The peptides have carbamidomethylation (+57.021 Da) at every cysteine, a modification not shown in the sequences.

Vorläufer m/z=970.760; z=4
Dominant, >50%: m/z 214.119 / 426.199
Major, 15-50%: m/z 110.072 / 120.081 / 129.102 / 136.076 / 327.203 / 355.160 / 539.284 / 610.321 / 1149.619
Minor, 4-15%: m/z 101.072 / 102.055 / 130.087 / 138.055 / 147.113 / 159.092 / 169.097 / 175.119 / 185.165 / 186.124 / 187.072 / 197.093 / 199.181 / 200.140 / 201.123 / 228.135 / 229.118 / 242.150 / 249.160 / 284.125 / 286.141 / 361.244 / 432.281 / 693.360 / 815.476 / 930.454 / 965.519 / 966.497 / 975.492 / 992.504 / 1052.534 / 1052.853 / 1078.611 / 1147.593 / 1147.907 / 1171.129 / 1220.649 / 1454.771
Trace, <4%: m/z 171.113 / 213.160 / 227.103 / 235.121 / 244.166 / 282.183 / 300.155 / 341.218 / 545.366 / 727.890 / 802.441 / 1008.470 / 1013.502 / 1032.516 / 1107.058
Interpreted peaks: 101.072 Imm-Q, 102.055 Imm-E, 110.072 Imm-H, 120.081 Imm-F, 129.102 y(1)-H2O+, 130.087 y(1)-NH3+, 136.076 Imm-Y, 147.113 y(1)+, 186.124 a(2)+, 197.093 b(2)-NH3+, 214.119 b(2)+, 286.141 internal-GEV, 300.155 internal-IGE, 327.203 b(3)+, 341.218 internal-NII, 727.890 y(13)++, 802.441 y(7)+, 992.504 y(18)++, 1149.619 y(10)+, 1454.771 y(13)+
Proposed peptides:
* VNIIGEVVDQGSTNLKIDHTGFSPHAAIYSTRPDVK via the M+1 peak | 0.85
* other | 0.15
PTMs: none
Chemical formula: C171H272N48O55
Theoretical neutral mass: 3877.9963 Da
Bond coverage: 7 of 35
Protein: Gamma-adducin (ADD3, Q9UEY8)
Location: 192-227
Taxon: Homo sapiens
Precursor neutral mass: 3879.011 Da (M+1 peak)

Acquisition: The analysed material came from Homo sapiens. Conditions of this sample: material: primary fibroblasts; treatment: interleukin 1-beta; extract: cytoplasmic fraction; method: Q Exactive, data-dependent, label-free. enzyme=trypsin. The data were collected using HCD fragmentation.